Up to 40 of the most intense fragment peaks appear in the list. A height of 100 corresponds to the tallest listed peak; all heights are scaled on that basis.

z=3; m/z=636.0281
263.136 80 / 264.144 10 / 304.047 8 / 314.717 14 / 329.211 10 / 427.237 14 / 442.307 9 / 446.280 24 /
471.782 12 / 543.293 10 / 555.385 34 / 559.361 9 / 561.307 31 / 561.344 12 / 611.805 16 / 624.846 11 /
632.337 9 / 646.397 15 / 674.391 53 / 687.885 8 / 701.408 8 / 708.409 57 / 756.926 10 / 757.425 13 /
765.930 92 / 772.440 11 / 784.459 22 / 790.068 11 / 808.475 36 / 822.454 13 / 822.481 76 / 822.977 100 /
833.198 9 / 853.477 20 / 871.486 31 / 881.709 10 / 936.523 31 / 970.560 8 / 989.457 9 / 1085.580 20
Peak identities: y(2) 263.136 | y(5) 561.344 | y(6) 708.409 | y(8) 936.523 | b(4) 442.307 | b(5) 555.385 | b(8) 784.459 | b(9) 871.486 | b(10) 970.560 | b(11) 1085.580 | b(11)(2+) 543.293 | b(15)(2+) 765.930 | b(16)(2+) 822.481 | b(9)-18 853.477 | b(9)-18(2+) 427.237 | b(15)-18(2+) 756.926 | b(15)-17(2+) 757.425 | int(IFKG) 446.280 | b(16)(2+) M+1 822.977
Assignment: KLSLLGGDSVDIFKGIPF (prob. 0.99)
Modified residues: none
Molecular formula: C90H144N20O25
Calculated mass: 1905.0612 Da
Matched intensity: 68%
Backbone bonds with an ion: 10 of 17
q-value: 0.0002
From protein: Bile salt-activated lipase (Cel, Q64285)
Position in protein: 39-56
Species: Mus musculus
Precursor neutral mass: 1905.062 Da

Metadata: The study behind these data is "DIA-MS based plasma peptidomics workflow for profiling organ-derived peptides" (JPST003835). Species sampled: Mus musculus. Sample conditions: material: pancreas; extract: endogenous peptide extract. Data were acquired on peptides that had not been treated with a protease. MS used: timsTOF HT.